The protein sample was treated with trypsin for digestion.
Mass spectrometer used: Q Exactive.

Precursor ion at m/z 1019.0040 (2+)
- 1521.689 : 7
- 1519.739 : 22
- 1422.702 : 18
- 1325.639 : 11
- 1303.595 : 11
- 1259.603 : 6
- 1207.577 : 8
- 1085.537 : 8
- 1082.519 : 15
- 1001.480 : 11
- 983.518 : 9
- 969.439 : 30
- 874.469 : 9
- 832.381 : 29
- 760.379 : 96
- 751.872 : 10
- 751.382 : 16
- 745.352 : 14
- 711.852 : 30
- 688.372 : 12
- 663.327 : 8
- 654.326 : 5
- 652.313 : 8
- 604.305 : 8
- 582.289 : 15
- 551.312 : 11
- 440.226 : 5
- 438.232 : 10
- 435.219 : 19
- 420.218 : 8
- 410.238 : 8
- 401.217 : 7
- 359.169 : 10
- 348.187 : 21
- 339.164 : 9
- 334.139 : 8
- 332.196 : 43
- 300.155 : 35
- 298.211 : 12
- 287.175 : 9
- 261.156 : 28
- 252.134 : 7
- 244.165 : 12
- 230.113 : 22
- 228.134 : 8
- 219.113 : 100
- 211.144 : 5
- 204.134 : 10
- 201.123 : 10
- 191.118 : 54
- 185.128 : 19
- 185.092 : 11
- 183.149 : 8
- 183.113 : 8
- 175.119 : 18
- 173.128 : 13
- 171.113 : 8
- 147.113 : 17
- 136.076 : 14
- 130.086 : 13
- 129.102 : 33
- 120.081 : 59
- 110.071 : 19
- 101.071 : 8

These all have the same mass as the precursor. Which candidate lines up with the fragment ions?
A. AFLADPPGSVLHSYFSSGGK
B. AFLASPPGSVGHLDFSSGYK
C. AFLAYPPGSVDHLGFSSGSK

Best fit: A
Matching the b and y ions to the spectrum gives 18 for A, 3 for B and 3 for C.

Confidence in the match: 99%
Explained peaks: 147.11: y1 | 204.13: y2 | 261.16: y3 | 348.19: y4 | 435.22: y5 | 582.29: y6 | 745.35: y7 | 832.38: y8 | 969.44: y9 | 1082.52: y10 | 1325.64: y13 | 663.33: y13^2 | 1422.70: y14 | 711.85: y14^2 | 1519.74: y15 | 760.38: y15^2 | 219.11: b2 | 332.20: b3 | 129.10: y1-H2O | 130.09: y1-NH3 | 654.33: y13-H2O^2 | 751.87: y15-NH3^2 | 751.38: b8-H2O | 191.12: a2 | 185.13: internal LA | 252.13: internal PPG | 300.16: internal LAD | 339.16: internal PPGS | 438.23: internal PPGSV | 110.07: Imm-H | 120.08: Imm-F | 136.08: Imm-Y